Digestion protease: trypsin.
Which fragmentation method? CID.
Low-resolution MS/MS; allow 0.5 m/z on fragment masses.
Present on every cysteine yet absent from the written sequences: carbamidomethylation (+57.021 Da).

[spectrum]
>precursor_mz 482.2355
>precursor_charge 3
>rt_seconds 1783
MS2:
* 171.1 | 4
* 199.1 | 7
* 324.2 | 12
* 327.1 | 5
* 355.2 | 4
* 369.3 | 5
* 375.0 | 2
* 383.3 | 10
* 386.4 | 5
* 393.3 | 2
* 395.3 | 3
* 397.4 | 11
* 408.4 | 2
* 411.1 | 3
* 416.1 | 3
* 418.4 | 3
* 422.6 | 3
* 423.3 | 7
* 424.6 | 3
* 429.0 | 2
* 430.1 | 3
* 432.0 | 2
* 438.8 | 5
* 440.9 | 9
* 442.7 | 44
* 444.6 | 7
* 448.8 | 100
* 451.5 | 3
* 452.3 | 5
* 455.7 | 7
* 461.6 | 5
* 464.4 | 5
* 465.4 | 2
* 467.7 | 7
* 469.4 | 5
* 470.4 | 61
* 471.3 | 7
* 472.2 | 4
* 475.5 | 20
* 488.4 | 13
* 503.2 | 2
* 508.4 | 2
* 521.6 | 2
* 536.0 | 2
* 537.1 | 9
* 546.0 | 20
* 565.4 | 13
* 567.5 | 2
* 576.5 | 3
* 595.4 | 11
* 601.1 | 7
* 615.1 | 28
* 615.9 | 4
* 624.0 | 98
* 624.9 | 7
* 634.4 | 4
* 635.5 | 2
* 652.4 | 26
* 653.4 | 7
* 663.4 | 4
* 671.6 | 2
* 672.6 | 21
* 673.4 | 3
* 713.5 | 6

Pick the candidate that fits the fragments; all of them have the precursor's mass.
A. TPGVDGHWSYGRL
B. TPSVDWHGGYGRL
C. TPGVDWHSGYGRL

Choice C (TPGVDWHSGYGRL). Matches among the b and y ions: 10 for A, 7 for B and 16 for C.

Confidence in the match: 99%
Peaks accounted for: 448.8 = y12^3; 624.0 = y11^2; 470.4 = b5; 615.1 = y11-H2O^2; 652.4 = y6; 672.6 = y12^2; 546.0 = y9^2; 488.4 = y8^2; 565.4 = y5; 595.4 = y10^2; 397.4 = b7^2 or y10^3; 440.9 = b8^2; 537.1 = y9-H2O^2; 471.3 = b5 13C; 653.4 = y6 13C; 355.2 = b4; 508.4 = y4